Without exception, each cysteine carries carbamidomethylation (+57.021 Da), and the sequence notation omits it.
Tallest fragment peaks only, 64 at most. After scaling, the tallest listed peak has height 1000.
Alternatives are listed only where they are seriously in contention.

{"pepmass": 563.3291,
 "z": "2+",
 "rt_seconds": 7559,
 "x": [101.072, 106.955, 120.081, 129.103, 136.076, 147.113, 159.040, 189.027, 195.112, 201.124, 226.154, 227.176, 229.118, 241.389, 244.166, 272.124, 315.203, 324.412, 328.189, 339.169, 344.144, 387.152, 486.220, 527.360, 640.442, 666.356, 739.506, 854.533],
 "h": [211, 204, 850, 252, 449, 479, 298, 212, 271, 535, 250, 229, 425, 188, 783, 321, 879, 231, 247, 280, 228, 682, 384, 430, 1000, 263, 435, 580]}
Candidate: [+43.0058]-DLDVILVAPK (fairly confident)
Calculated mass: 1124.6441 Da
Precursor mass error: -0.4 ppm
Bonds covered: 8 of 9
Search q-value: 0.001
Neutral mass: 1124.644 Da
Order not shown by the fragments: L6-V7
Peak annotations: 129.103: y1-H2O | 147.113: y1 | 159.040: b1 | 201.124: internal LD-CO | 226.154: y2-H2O | 227.176: internal IL | 229.118: internal LD | 244.166: y2 | 272.124: b2 | 315.203: y3 | 328.189: internal LDV | 387.152: b3 | 486.220: b4 | 527.360: y5 | 640.442: y6 | 739.506: y7 | 854.533: y8

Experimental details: The enzyme used for digestion was trypsin. These are HCD spectra.